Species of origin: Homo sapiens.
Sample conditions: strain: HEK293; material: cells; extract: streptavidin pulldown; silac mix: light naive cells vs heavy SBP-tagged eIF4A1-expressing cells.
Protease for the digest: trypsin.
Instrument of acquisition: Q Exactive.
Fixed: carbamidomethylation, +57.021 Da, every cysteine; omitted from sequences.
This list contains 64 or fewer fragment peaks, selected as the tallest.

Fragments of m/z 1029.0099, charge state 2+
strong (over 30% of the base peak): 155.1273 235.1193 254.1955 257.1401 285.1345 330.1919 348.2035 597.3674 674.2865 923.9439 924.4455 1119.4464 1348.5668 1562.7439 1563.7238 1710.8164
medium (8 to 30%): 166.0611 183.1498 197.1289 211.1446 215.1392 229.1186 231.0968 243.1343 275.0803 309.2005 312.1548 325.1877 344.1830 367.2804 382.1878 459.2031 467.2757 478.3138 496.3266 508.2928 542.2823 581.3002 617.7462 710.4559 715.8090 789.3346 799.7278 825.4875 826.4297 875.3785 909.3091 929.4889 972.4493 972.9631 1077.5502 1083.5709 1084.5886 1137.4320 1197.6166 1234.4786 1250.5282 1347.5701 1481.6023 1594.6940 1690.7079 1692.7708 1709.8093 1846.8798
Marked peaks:
- 155.1273: y1 +K[+8.0142]
- 254.1955: y2 +V
- 367.2804: y3 +L
- 496.3266: y4 +E
- 597.3674: y5 +T
- 710.4559: y6 +L
- 825.4875: y7 +D
- 1562.7439: y13
- 1709.8093: y14 +F
- 1846.8798: y15 +H
- 923.9439: y15²⁺
- 211.1446: b2 +IP
- 348.2035: b3 +H
- 875.3785: b7
- 1119.4464: b9 +DE
- 1347.5701: b11 +ID
- 674.2865: b11²⁺
- 478.3138: y4-H2O
- 330.1919: b3-H2O
- 183.1498: a2
- 344.1830: int(LTE)
- 382.1878: int(PHF)
- 924.4455: y15²⁺ iso1
- 1348.5668: b11 iso1
- 1710.8164: y14 iso1
Call: IPHFGYCDEIDLTELVK[+8.0142] (99%)
PTMs: a heavy SILAC label on K17
Formula: C87[13C]6H141N19[15N]2O29S
Precursor mass error: -0.7 ppm
Matched intensity: 47%
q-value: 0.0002
Source protein: Lipoamide acyltransferase component of branched-chain alpha-keto acid dehydrogenase complex, mitochondrial (DBT, P11182)
Protein's organism: Homo sapiens
Measured neutral mass: 2056.005 Da
Order not shown by the fragments: I1-P2, G5-C7, D8-E9